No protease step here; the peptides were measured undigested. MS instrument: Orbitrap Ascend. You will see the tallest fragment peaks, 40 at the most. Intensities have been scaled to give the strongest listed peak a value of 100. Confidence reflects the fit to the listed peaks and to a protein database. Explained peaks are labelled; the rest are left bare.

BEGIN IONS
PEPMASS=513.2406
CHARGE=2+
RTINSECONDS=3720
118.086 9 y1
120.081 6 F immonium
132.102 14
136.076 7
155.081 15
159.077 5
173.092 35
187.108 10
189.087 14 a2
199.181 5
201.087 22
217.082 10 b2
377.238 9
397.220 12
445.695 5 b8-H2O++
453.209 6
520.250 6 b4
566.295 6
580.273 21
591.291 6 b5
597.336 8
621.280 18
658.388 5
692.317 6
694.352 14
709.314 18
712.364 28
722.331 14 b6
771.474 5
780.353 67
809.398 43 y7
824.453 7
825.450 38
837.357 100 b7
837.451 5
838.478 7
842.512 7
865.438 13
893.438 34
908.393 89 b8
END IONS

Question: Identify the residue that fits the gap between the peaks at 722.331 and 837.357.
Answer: The spacing comes out at 115.026. That corresponds to aspartate (D), residue mass 115.027.

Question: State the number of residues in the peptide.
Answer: Residue count: 9.

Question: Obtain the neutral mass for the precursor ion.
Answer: 1024.467 Da, the result of (m/z minus 1.00728) times 2.

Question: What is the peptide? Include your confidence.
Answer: SEFRAMDAV
Confidence: confident
Probable co-eluting peptide: AEIEHEALI, 2+, precursor 512.77. Ions: 132.102 y1, 201.087 b2, 580.273 b5, 709.314 b6, 780.353 b7, 824.453 y7, 893.438 b8